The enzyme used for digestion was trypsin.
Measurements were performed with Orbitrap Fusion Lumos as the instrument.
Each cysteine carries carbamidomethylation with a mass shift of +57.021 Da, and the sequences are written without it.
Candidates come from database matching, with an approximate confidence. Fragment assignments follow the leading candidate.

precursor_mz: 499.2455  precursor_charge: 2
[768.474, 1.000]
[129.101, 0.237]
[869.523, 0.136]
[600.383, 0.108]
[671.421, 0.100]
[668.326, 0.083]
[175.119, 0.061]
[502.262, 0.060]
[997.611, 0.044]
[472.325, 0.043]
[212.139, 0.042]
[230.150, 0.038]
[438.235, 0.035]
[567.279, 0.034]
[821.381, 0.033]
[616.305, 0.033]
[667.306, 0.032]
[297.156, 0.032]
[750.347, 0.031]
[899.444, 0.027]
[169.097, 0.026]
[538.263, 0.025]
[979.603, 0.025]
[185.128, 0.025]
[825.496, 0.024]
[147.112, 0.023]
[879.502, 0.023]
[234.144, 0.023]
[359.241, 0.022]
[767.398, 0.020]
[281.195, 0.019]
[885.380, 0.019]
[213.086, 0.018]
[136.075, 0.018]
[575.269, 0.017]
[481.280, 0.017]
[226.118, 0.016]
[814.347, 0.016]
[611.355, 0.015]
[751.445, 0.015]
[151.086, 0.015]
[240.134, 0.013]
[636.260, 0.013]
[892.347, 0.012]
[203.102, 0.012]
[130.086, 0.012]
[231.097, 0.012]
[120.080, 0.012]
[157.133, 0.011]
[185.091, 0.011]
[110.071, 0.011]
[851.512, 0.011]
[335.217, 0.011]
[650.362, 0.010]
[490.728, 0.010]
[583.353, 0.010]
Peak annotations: 120.08 imm F, 129.10 y1-H2O, 130.09 y1-NH3, 147.11 y1, 203.10 a2, 213.09 b2-H2O, 231.10 b2, 234.14 y2, 438.24 y4, 490.73 parent-NH3^2, 567.28 y5, 668.33 y6, 767.40 y7
Plausible peptides:
#1 ETVTEGFSK (prob. 0.90)
Molecular formula: C43H68N10O17
Calculated mass: 996.4764 Da
Share of listed intensity explained: 19%
Cleavages seen: 6 of 8
From protein: Prostaglandin reductase 1 (g.15694, A0A1B6H016)
Observed mass: 996.476 Da